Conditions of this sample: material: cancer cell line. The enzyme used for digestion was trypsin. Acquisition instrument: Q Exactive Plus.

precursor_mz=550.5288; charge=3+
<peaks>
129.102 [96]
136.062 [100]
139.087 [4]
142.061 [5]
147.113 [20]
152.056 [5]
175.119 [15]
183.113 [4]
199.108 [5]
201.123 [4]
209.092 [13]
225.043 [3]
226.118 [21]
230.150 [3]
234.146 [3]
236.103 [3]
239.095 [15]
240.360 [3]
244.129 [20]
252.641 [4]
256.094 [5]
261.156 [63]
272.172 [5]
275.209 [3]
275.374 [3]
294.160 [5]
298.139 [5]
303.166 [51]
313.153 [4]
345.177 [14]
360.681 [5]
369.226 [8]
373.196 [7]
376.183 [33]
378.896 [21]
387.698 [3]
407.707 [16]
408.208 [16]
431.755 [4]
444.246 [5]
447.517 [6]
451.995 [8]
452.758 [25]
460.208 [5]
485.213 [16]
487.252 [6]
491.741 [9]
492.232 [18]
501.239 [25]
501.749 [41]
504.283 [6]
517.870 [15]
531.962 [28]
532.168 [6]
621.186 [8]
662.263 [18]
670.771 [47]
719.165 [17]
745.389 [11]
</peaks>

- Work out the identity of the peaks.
  129.102 → y1-H2O
147.113 → y1
201.123 → a2
244.129 → y2-NH3
252.641 → y4^2+
261.156 → y2
294.160 → y5-H2O^2+
298.139 → b3-H3PO4
303.166 → y5^2+
345.177 → int(DTK)
360.681 → y6^2+
376.183 → y3
487.252 → y4-NH3
504.283 → y4
517.870 → prec-H3PO4^3+

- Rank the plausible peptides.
    LDS(ph)HS(ph)DDDTKDNK 0.95